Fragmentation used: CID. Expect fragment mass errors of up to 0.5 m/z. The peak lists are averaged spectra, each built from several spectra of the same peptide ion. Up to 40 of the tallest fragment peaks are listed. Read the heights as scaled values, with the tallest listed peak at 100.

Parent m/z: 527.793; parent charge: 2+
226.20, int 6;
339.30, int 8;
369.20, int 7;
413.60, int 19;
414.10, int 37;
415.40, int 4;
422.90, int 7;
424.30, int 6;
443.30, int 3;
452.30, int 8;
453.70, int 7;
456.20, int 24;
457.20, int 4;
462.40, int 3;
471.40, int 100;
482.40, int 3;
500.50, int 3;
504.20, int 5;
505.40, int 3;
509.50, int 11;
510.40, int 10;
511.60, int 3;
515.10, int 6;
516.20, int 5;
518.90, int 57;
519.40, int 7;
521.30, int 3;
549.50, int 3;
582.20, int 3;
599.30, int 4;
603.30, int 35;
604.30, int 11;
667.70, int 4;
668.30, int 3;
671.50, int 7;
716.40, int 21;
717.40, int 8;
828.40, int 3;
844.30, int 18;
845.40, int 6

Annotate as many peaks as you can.
339.30,b3
369.20,y3
422.90,y7^2
424.30,a4
452.30,b4
456.20,y4
457.20,y4+i
471.40,y8^2
518.90,precursor-18^2
599.30,b5
603.30,y5
604.30,y5+i
668.30,b6-18
716.40,y6
717.40,y6+i
844.30,y7
845.40,y7+i

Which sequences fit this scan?
LPQLFSHGR
Reliability: firm, 99%
Lower-ranked matches: nothing close